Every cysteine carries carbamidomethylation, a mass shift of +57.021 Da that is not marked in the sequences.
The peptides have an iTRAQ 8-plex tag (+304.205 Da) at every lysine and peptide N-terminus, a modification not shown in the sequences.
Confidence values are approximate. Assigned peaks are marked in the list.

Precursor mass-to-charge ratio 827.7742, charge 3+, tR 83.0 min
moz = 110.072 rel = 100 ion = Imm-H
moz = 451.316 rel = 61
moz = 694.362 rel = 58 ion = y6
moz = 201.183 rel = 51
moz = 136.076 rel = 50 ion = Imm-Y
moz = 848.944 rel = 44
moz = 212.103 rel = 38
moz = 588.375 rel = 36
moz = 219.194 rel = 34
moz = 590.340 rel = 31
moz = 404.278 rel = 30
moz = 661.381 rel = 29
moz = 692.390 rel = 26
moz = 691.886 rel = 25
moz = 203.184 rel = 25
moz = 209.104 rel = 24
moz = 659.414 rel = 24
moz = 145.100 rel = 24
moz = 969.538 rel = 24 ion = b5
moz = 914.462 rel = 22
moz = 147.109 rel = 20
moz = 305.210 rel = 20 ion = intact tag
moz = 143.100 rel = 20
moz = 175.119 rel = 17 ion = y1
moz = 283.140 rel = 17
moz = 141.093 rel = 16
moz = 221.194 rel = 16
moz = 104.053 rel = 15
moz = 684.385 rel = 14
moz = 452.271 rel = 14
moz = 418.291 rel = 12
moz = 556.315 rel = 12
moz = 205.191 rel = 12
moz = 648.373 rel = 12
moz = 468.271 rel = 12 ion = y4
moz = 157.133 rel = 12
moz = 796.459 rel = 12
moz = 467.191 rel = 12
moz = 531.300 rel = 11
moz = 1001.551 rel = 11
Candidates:
- FLEFQYLTGGLVDPEVHGR - weak, 60%

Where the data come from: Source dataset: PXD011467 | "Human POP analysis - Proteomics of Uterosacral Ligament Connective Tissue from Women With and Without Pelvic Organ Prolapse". This sample is of Homo sapiens origin. Sample conditions: material: uterosacral ligament connective tissue. The proteins were cleaved with trypsin. Instrument for these spectra: Q Exactive.